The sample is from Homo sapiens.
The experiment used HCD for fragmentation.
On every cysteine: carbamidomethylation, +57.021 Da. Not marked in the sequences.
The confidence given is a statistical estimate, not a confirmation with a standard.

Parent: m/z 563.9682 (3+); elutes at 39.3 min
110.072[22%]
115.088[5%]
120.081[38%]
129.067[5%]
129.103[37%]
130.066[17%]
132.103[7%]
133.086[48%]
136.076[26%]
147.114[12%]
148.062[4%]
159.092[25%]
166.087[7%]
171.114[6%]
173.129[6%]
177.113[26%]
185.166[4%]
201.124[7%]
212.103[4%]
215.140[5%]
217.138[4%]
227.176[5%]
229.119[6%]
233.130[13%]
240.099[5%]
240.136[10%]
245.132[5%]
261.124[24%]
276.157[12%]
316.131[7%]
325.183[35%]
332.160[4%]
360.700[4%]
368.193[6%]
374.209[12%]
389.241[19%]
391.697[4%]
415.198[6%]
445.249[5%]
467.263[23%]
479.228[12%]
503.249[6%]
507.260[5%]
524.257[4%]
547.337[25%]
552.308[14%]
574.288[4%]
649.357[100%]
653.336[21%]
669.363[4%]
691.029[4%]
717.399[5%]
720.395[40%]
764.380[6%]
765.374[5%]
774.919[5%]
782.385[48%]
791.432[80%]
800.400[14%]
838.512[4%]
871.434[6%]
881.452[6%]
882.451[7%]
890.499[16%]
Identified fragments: 147.114 -> y1, 276.157 -> y2, 389.241 -> y3, 552.308 -> y4, 649.357 -> y5, 325.183 -> y5^2, 720.395 -> y6, 360.700 -> y6^2, 791.432 -> y7, 890.499 -> y8, 800.400 -> b6, 129.103 -> y1-H2O, 130.066 -> y2-NH3^2, 240.099 -> b2-H2O, 368.193 -> b3-H2O, 467.263 -> b4-H2O, 653.336 -> b5-H2O, 782.385 -> b6-H2O, 391.697 -> b6-H2O^2, 881.452 -> b7-H2O, 882.451 -> b7-NH3, 171.114 -> int(VA), 201.124 -> int(EV-CO), 229.119 -> int(EV), 233.130 -> int(PY-CO), 240.136 -> int(AAP), 261.124 -> int(PY), 316.131 -> int(WE), 332.160 -> int(APY), 374.209 -> int(PYI), 415.198 -> int(VWE), 445.249 -> int(APYI), 503.249 -> int(PYIE), 136.076 -> Imm-Y, 159.092 -> Imm-W
Interpretation: EQKVWEVAAPYIEK
Probability correct: 99%
Next best: none found
Modified residues: none | Molecular formula: C79H120N18O23 | Error: +3.2 ppm | Matched intensity: 70% | Species: Homo sapiens | Order not shown by the fragments: E1-E6